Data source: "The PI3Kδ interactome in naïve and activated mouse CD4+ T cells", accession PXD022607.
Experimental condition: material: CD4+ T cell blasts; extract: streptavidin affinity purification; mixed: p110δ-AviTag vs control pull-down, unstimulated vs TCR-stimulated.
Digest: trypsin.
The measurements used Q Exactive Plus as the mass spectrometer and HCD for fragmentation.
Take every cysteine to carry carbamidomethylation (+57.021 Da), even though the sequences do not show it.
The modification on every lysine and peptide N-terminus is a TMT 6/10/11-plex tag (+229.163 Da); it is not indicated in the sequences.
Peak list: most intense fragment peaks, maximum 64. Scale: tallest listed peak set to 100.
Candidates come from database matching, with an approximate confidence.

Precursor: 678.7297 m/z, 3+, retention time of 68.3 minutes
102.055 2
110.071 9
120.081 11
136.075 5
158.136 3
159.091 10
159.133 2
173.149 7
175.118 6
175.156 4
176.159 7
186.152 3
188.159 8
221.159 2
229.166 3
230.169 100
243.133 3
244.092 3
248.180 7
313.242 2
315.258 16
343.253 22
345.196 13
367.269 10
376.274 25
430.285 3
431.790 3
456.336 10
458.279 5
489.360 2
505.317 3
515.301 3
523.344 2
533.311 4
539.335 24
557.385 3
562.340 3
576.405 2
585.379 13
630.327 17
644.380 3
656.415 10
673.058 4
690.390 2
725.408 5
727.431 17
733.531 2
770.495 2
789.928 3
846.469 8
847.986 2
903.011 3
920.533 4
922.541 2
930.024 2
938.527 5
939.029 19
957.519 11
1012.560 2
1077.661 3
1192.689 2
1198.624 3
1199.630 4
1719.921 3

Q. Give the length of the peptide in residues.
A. The peptide has 11 residues.

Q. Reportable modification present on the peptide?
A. The answer is no.

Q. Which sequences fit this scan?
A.
#1 ILEAWDTNEKK [very strong]

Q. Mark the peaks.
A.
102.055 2 imm E
110.071 9 ?
120.081 11 ?
136.075 5 ?
158.136 3 ?
159.091 10 imm W
159.133 2 ?
173.149 7 ?
175.118 6 ?
175.156 4 ?
176.159 7 ?
186.152 3 ?
188.159 8 ?
221.159 2 ?
229.166 3 ?
230.169 100 tag ion
243.133 3 ?
244.092 3 ?
248.180 7 ?
313.242 2 ?
315.258 16 a1+
343.253 22 b1+
345.196 13 ?
367.269 10 y2++
376.274 25 y1+
430.285 3 ?
431.790 3 y3++
456.336 10 b2+
458.279 5 ?
489.360 2 ?
505.317 3 ?
515.301 3 ?
523.344 2 ?
533.311 4 ?
539.335 24 y5++
557.385 3 a3+
562.340 3 ?
576.405 2 ?
585.379 13 b3+
630.327 17 ?
644.380 3 ?
656.415 10 b4+
673.058 4 p-NH3+++
690.390 2 ?
725.408 5 y8++
727.431 17 ?
733.531 2 y2+
770.495 2 ?
789.928 3 y9++
846.469 8 y10++
847.986 2 ?
903.011 3 ?
920.533 4 ?
922.541 2 ?
930.024 2 ?
938.527 5 ?
939.029 19 ?
957.519 11 b6+
1012.560 2 ?
1077.661 3 y5+
1192.689 2 y6+
1198.624 3 ?
1199.630 4 ?
1719.921 3 ?